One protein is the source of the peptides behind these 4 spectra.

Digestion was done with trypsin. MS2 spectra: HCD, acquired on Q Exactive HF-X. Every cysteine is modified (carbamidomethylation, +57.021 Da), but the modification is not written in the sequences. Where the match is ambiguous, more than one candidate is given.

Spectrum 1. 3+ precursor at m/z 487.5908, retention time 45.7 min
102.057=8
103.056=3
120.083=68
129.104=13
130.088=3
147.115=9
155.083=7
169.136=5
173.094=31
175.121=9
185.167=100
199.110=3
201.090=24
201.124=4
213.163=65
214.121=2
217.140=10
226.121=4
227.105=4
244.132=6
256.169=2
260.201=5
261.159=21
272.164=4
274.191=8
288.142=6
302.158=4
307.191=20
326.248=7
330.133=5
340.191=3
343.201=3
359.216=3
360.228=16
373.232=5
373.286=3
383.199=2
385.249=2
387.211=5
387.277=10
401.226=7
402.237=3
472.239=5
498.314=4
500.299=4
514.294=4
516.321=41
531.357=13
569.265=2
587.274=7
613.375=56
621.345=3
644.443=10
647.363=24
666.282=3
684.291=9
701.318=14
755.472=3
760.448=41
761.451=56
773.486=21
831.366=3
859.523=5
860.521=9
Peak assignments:
- 175.121: y1 +R
- 274.191: y2 +V
- 387.277: y3 +L
- 516.321: y4 +E
- 613.375: y5 +P
- 307.191: y5^2
- 760.448: y6 +F
- 244.132: b2 +KD
- 587.274: b5 +EVD
- 701.318: b6 +N
- 498.314: y4-H2O
- 226.121: b2-H2O
- 227.105: b2-NH3
- 569.265: b5-H2O
- 684.291: b6-NH3
- 831.366: b7-NH3
- 340.191: internal PEL
- 102.057: Imm-E
- 120.083: Imm-F
Top candidate: KDEVDNFPELVR - high
Looks chimeric with: AEEISALIK, 2+, precursor 487.29. Ions: y1 147.115, b2 201.090, y2 260.201, b3 330.133, y3 373.286, y5 531.357, y6 644.443, y7 773.486

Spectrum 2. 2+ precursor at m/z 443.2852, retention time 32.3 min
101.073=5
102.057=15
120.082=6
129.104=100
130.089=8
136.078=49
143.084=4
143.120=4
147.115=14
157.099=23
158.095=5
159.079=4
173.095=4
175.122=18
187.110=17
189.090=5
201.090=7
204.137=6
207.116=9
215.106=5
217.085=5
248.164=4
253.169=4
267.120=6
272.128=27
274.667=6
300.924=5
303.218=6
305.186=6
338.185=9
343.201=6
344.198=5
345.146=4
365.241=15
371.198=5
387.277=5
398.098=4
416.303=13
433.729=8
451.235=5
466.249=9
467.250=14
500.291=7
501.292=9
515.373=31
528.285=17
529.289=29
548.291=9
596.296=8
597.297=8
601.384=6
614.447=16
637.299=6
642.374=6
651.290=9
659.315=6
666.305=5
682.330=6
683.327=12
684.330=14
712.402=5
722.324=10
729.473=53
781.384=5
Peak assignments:
- 147.115: y1 +K
- 303.218: y2 +R
- 416.303: y3 +I
- 515.373: y4 +V
- 614.447: y5 +V
- 729.473: y6 +D
- 365.241: y6^2
- 157.099: b2 +GV
- 272.128: b3 +D
- 371.198: b4 +V
- 130.089: y1-NH3
- 129.104: a2
- 343.201: a4
Top candidate: GVDVVIRK - high

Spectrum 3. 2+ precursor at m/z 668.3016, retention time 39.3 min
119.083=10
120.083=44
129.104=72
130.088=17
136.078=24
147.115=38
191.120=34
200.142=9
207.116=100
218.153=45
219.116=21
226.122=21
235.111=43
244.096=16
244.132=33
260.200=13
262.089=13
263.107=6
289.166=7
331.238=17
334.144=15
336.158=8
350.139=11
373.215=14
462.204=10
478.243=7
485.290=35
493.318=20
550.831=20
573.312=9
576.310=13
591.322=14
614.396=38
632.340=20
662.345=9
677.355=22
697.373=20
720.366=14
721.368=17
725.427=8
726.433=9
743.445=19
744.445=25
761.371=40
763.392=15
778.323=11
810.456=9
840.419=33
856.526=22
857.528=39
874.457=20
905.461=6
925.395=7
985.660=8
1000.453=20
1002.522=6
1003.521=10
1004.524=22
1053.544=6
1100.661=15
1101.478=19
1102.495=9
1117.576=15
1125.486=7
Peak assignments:
- 147.115: y1 +K
- 260.200: y2 +L
- 576.310: y5 +SND
- 677.355: y6 +T
- 840.419: y7 +Y
- 1000.453: y8 +C
- 235.111: b2 +SF
- 336.158: b3 +T
- 129.104: y1-H2O
- 130.088: y1-NH3
- 207.116: a2
- 120.083: Imm-F
- 136.078: Imm-Y
Top candidate: SFTCYTSNDLK - fairly high
Looks chimeric with: AYDKLEPSVIAK, 2+, precursor 667.38. Ions: y2 218.153, y3 331.238, b3 350.139, b5 591.322, y6 614.396, b6 720.366, y8 856.526, b9 1003.521

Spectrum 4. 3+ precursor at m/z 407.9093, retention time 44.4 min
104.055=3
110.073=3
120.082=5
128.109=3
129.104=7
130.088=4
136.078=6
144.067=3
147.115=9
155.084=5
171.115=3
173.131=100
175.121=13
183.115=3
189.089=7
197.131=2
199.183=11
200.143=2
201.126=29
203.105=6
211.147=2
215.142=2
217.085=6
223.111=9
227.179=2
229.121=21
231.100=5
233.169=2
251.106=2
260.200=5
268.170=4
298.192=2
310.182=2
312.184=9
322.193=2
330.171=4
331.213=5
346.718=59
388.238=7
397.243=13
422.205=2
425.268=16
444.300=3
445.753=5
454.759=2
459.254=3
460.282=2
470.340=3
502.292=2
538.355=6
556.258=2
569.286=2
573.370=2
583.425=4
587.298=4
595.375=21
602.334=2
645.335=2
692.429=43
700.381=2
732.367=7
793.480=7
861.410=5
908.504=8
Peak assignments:
- 175.121: y1 +R
- 312.184: y2 +H
- 425.268: y3 +I
- 538.355: y4 +I
- 595.375: y5 +G
- 298.192: y5^2
- 692.429: y6 +P
- 346.718: y6^2
- 793.480: y7 +T
- 397.243: y7^2
- 908.504: y8 +D
- 454.759: y8^2
- 201.126: b2 +SL
- 388.238: y7-H2O^2
- 445.753: y8-H2O^2
- 502.292: y9-H2O^2
- 183.115: b2-H2O
- 173.131: a2
- 155.084: internal PG
- 171.115: internal GI
- 189.089: internal DT-CO
- 199.183: internal LI-CO
- 217.085: internal DT
- 227.179: internal LI
- 229.121: internal ID
- 268.170: internal PGI
- 330.171: internal IDT
- 110.073: Imm-H
Top candidate: SLIDTPGIIHR - high

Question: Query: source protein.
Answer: Ribosome biogenesis GTPase YqeH (yqeH, A0AAW9JXT8, Carnobacterium maltaromaticum).

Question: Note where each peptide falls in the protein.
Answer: SLIDTPGIIHR (224-234), SFTCYTSNDLK (285-295), KDEVDNFPELVR (321-332), GVDVVIRK (367-374).

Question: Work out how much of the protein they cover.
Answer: Sequence coverage: 42/377 residues, 11%.